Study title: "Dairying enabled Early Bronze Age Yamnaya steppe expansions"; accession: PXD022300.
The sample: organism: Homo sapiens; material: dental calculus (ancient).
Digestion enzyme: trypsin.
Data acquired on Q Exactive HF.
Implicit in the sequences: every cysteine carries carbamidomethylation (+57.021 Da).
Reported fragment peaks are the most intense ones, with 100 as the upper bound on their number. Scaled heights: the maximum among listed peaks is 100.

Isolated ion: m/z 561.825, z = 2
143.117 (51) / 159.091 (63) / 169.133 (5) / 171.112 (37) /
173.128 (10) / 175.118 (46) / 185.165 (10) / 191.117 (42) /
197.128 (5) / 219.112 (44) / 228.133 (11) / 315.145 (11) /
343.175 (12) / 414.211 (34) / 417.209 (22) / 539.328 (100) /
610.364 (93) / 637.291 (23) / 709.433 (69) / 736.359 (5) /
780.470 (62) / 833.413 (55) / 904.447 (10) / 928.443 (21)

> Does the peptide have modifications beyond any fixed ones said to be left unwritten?
No, none.

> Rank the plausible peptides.
VGWAVAPPAVR
Confidence: 99%

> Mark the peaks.
143.12 internal AV-CO
159.09 immonium W
171.11 internal AV
175.12 y1+
315.15 internal GWA
343.18 b3+
414.21 b4+
539.33 y5+
610.36 y6+
709.43 y7+
780.47 y8+

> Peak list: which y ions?
y1, y5, y6, y7 and y8.

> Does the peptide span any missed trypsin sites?
No missed cleavages.